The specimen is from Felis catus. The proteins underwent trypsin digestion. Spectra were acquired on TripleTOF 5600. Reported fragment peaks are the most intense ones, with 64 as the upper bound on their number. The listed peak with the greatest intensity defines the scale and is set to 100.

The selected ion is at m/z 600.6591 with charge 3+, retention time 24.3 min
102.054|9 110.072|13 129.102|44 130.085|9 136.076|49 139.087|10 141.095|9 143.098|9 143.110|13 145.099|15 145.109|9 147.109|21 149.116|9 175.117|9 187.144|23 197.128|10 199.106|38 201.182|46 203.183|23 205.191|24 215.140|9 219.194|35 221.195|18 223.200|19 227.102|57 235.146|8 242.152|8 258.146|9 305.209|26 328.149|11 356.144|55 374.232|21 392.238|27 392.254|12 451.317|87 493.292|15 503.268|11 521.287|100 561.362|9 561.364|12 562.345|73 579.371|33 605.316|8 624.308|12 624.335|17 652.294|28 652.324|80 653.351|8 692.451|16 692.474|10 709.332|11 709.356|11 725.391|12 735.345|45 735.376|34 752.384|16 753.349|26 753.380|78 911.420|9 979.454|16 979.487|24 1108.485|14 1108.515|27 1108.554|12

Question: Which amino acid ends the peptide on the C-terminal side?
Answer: K = lysine.

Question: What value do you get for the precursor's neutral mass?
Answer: 1798.955 Da, i.e. (m/z − 1.00728) × 3.

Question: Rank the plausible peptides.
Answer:
  [+304.2054]-SEMTPEELQK[+304.2054] | 0.99

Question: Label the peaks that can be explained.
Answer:
- 451.317: y1
- 579.371: y2
- 692.451: y3
- 392.238: b1
- 521.287: b2
- 652.324: b3
- 753.380: b4
- 979.487: b6
- 1108.515: b7
- 561.364: y2-H2O
- 562.345: y2-NH3
- 503.268: b2-H2O
- 735.376: b4-H2O
- 493.292: a2
- 624.335: a3
- 328.149: internal TPE
- 356.144: internal PEE
- 102.054: imm E
- 305.209: cleaved tag

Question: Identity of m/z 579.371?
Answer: The peak at m/z 579.371 comes from y2, that is, the last 2 residues (QK), charge 1+.

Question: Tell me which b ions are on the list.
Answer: b1, b2, b3, b4, b6 and b7.